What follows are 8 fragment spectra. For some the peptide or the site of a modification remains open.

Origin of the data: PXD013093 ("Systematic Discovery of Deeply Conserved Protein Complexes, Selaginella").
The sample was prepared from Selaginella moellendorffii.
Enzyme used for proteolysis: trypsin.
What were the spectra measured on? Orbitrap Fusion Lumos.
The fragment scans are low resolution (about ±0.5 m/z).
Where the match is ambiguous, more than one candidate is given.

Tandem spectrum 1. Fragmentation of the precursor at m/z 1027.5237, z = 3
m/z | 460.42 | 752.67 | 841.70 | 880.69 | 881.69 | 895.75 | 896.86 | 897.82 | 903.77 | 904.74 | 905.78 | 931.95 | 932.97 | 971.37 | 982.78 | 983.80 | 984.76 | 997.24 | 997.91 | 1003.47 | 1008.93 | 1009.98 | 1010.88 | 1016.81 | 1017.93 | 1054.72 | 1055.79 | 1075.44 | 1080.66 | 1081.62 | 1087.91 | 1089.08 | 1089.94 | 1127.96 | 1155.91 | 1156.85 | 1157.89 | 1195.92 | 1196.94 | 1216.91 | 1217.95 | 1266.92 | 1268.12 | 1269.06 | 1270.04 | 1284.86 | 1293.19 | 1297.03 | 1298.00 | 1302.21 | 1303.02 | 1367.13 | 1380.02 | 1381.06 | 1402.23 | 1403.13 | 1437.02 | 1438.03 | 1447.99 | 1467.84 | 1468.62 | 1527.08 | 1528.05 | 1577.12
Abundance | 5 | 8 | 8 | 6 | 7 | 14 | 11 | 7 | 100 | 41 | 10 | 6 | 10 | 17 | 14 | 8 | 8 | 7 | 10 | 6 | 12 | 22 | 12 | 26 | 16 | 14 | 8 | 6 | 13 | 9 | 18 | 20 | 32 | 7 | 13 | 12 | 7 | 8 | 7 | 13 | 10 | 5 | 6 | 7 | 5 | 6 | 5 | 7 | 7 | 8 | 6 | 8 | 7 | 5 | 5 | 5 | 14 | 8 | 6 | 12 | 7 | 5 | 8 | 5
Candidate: FKPEISEEEVASLIAGYEALPQSIEAMK via the M+1 peak (90%)
Share of listed intensity explained: 37%
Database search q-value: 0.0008
Neutral mass: 3079.549 Da (M+1 peak)
Order not fixed by the main ion series: F1-K2, P3-A15, P21-K28
Annotated peaks:
ion	m/z
y4-H2O	460.42
y8	903.77
y8 isotope	904.74
b18++	997.24
y9	1016.81
y9 isotope	1017.93
y10	1087.91
y11	1216.91
y11 isotope	1217.95
y12	1380.02
y12 isotope	1381.06
y26++	1403.13
y13	1437.02
y13 isotope	1438.03

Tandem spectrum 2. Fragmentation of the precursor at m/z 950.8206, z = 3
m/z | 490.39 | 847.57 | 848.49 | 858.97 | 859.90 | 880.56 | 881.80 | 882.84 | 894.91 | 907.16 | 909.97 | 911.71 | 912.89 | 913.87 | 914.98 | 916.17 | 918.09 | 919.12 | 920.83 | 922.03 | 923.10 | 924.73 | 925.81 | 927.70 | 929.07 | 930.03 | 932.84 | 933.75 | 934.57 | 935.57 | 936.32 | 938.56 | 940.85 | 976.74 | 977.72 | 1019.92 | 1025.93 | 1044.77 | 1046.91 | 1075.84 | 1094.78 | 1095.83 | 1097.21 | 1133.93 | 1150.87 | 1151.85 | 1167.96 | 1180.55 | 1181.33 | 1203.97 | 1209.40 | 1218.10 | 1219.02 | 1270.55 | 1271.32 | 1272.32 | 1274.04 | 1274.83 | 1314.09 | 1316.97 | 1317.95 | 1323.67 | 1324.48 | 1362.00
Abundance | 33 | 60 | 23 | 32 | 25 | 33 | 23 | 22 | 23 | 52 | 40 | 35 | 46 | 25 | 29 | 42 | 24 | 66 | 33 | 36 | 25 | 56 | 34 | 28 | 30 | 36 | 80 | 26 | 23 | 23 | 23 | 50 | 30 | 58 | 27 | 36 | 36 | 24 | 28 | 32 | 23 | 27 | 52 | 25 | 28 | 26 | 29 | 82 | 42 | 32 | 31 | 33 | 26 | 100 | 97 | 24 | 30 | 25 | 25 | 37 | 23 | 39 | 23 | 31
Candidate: KAVDSGVTFLDTSDVYGPHTN(+0.98)EVLVGK via the M+1 peak (45%) / KAVDSGVTFLDTSDVYGPHTNEVLVGK via the M+2 peak (10%) / something else (45%)
Neutral mass: 2849.440 Da (M+1 peak)
Annotated peaks for the leading candidate:
ion	m/z
y16++	858.97
b18-H2O++	918.09
y19++	1046.91
y10 or b21-H2O++	1094.78
y20++	1097.21
b22++	1167.96
b24++	1274.04
b25++	1323.67

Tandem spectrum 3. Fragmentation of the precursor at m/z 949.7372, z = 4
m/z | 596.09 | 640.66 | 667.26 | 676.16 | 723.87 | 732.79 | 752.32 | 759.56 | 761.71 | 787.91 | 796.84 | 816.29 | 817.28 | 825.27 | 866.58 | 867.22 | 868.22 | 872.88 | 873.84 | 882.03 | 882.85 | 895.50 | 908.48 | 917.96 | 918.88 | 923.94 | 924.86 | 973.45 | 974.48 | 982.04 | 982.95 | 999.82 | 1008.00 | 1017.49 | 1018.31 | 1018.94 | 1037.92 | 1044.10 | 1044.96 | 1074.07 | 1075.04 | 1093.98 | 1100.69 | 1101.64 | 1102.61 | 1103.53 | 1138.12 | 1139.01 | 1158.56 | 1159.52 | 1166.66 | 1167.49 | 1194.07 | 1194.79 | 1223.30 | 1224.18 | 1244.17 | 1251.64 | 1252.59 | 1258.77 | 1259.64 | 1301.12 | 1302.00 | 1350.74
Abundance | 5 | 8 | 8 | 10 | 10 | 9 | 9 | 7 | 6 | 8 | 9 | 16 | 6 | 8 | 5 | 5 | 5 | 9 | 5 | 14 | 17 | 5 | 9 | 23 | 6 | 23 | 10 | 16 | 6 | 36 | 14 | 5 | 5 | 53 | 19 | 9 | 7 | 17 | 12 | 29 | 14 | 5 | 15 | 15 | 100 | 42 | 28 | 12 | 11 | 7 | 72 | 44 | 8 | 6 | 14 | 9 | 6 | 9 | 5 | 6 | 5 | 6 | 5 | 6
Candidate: HFDTASVYGTEAAIGAGLAQAMDAGLVTRPQ(+0.98)LFVTSK via the M+1 peak (30%) / HFDTASVYGTEAAIGAGLAQ(+0.98)AMDAGLVTRPQLFVTSK via the M+1 peak (10%) / something else (60%)
Neutral mass: 3794.920 Da (M+1 peak)
Annotated peaks for the leading candidate:
ion	m/z
y17++	917.96
y18++	982.04
y19++	1017.49
y20++	1074.07
y21++	1102.61
y22++	1138.12
y23++	1166.66
y24++	1223.30
b13	1350.74

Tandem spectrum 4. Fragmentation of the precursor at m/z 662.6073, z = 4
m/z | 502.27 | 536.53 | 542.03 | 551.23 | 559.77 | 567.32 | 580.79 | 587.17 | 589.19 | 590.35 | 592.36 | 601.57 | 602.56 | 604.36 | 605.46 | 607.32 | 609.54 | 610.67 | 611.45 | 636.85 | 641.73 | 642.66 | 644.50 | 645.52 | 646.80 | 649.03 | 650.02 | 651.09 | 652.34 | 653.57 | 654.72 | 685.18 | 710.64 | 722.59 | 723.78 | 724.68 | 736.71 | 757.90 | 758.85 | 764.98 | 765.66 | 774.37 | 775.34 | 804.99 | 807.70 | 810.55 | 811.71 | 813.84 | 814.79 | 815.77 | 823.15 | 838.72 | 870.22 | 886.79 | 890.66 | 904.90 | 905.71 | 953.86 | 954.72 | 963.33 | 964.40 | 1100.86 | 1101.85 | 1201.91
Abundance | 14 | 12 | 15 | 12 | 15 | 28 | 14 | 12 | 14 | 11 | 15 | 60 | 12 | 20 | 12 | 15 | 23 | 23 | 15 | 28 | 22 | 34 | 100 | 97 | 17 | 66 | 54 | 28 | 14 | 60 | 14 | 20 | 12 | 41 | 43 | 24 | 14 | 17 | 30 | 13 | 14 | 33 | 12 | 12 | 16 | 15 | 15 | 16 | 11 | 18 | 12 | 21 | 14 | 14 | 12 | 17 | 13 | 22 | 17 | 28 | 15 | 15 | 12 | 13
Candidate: ALTHSVLPALESIITFDQTFDSLK via the M+1 peak (90%)
Share of listed intensity explained: 19%
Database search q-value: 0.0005
Neutral mass: 2646.400 Da (M+1 peak)
Order not fixed by the main ion series: A1-L7, P8-A9, L10-I14, F16-Q18, T19-K24
Annotated peaks:
ion	m/z
y10++ or b12-H2O++	601.57
y5 or b6	609.54
y6	710.64
b7	722.59
b14++	723.78
b15++	774.37
y7 or b16-H2O++	838.72
b9	890.66
y17++	963.33

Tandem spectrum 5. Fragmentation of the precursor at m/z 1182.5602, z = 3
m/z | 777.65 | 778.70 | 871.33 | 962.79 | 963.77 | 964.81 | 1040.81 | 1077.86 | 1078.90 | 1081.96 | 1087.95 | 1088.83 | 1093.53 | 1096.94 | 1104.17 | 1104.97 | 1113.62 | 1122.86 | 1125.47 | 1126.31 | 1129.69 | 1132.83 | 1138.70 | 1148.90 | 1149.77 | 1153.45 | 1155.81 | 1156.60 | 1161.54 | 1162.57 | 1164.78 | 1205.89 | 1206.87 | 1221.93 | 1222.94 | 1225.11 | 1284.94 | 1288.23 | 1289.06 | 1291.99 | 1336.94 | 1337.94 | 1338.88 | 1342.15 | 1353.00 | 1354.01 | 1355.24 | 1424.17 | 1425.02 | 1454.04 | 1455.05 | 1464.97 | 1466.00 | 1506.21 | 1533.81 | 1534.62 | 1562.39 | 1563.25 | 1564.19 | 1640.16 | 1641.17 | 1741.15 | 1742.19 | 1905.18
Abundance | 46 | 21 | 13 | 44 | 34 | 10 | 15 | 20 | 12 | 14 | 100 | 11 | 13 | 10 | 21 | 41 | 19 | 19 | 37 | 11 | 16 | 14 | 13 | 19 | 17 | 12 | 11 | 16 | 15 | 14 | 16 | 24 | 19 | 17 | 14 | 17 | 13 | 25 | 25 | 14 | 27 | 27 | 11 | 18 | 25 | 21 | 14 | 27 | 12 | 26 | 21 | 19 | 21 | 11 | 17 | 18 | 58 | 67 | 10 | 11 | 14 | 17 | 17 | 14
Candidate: VALHGGYYN(+0.98)FVDGAFEYWTFGADGKPGEISKF via the M+2 peak (90%)
Share of listed intensity explained: 51%
Neutral mass: 3544.659 Da (M+2 peak)
Order not fixed by the main ion series: V1-A2, L3-H4, G5-N9, F10-D12, G13-A14, F15-Y17, G24-K25, P26-F32
Annotated peaks:
ion	m/z
y7	777.65
y7 isotope	778.70
y9	962.79
y9 isotope	963.77
y10	1077.86
y10 isotope	1078.90
y29+++ or b19-H2O++	1087.95
b19++	1096.94
y20++	1104.17
y30+++	1125.47
y11	1148.90
y11 isotope	1149.77
y12	1205.89
y12 isotope	1206.87
y23++	1284.94
b23++	1291.99
b12	1337.94
b12 isotope	1338.88
y13	1353.00
y13 isotope	1354.01
y14	1454.04
y14 isotope	1455.05
b14	1466.00
y28++	1562.39
y15	1640.16
y15 isotope	1641.17
b17	1905.18

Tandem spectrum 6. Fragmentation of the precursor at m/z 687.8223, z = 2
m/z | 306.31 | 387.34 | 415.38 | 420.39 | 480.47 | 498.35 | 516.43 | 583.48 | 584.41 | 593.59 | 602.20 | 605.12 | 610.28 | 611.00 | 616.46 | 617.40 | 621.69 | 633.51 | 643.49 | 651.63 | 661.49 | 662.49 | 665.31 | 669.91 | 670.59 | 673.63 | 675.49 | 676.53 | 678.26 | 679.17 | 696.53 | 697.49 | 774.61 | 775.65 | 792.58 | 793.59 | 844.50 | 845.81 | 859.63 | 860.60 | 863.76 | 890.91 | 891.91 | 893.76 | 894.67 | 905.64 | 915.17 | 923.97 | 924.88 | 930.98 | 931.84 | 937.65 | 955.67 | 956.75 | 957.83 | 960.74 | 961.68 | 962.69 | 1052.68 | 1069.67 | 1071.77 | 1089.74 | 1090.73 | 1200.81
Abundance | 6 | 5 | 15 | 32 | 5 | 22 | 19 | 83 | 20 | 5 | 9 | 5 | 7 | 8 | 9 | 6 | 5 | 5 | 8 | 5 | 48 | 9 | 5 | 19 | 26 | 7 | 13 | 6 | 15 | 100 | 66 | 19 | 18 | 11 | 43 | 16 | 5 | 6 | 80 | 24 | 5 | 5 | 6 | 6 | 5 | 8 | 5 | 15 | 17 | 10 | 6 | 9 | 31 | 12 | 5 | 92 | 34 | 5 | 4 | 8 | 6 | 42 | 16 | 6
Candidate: N(+0.98)GLETYLYNMR (98%)
Mass error: +1.1 ppm
Share of listed intensity explained: 77%
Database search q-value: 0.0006
Neutral mass: 1373.630 Da
Order not fixed by the main ion series: N1-G2
Annotated peaks:
ion	m/z
y2	306.31
a4	387.34
b4	415.38
y3	420.39
b5-H2O	498.35
b5	516.43
y4	583.48
y4 isotope	584.41
y9++	602.20
b6-H2O	661.49
parent-H2O++	679.17
y5	696.53
y5 isotope	697.49
b7-H2O	774.61
b7-H2O isotope	775.65
b7	792.58
b7 isotope	793.59
y6	859.63
y6 isotope	860.60
b8-H2O	937.65
b8	955.67
b8 isotope	956.75
y7	960.74
y7 isotope	961.68
b9-NH3	1052.68
b9	1069.67
y8-H2O	1071.77
y8	1089.74
y8 isotope	1090.73
b10	1200.81

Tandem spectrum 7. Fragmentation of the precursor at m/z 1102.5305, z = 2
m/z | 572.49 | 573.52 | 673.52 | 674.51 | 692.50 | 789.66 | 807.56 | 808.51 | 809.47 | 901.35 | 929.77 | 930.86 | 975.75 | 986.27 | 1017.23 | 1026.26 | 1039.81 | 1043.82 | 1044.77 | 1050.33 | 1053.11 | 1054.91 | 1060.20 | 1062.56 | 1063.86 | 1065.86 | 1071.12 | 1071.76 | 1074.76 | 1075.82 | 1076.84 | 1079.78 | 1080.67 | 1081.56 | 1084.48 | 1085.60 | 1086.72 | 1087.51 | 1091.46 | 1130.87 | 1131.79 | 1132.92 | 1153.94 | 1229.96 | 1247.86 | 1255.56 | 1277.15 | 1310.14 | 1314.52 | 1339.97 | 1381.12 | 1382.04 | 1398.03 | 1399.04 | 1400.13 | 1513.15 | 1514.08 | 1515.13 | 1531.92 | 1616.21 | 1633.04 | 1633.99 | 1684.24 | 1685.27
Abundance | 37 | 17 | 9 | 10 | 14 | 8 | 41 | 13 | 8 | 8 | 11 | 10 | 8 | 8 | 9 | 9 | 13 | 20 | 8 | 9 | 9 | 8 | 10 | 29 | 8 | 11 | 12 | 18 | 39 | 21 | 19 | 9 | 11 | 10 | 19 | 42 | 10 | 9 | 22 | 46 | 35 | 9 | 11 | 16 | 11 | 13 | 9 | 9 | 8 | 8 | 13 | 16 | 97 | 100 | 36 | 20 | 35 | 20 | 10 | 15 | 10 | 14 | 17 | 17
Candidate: SM(+15.99)DTAGLDPAVSNGQATPLGASK (90%)
Mass error: +1.7 ppm
Share of listed intensity explained: 51%
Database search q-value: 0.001
Neutral mass: 2203.046 Da
Order not fixed by the main ion series: S1-L7, P9-A10, G14-A16, P18-K23
Annotated peaks:
ion	m/z
y6	572.49
y6 isotope	573.52
y7	673.52
b7-H2O	674.51
b7	692.50
b8-H2O	789.66
b8	807.56
b8 isotope	808.51
y10	929.77
b10	975.75
y11	1043.82
y11 isotope	1044.77
b11	1074.76
b11 isotope	1075.82
y12	1130.87
y12 isotope	1131.79
y13	1229.96
a13	1247.86
y15	1398.03
y15 isotope	1399.04
y16	1513.15
b16	1531.92
b17	1633.04

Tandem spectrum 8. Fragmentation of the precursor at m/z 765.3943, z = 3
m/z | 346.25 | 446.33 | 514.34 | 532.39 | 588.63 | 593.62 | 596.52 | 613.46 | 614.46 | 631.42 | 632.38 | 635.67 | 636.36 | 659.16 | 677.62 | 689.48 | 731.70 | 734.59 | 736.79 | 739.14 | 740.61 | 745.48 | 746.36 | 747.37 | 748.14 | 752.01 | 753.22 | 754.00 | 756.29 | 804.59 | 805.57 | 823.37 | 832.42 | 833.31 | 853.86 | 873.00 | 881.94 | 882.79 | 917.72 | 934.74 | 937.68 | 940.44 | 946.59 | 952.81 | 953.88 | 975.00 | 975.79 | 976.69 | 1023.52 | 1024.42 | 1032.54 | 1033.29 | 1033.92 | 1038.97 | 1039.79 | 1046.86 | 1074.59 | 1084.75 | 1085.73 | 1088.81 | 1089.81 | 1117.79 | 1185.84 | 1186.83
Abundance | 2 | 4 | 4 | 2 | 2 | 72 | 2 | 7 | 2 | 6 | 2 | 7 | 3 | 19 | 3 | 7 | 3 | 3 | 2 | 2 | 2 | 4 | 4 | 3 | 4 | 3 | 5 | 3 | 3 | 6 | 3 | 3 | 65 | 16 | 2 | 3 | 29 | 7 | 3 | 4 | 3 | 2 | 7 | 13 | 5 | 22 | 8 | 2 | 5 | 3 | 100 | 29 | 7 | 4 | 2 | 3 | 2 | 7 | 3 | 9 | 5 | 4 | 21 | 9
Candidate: TEDGEVPVIHVAELDTAEGIAK via the M+1 peak (99%)
Share of listed intensity explained: 27%
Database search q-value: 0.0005
Neutral mass: 2293.161 Da (M+1 peak)
Order not fixed by the main ion series: T1-D3, G4-E5, P7-I9, H10-V11, A12-E13, T16-K22
Annotated peaks:
ion	m/z
b3	346.25
b5-H2O	514.34
b5	532.39
b6	631.42
b6 isotope	632.38
y13++	677.62
y7	689.48
y8	804.59
y8 isotope	805.57
y16++	832.42
y17++	881.94
y9	917.72
b9	940.44
y19++	975.00
y11	1117.79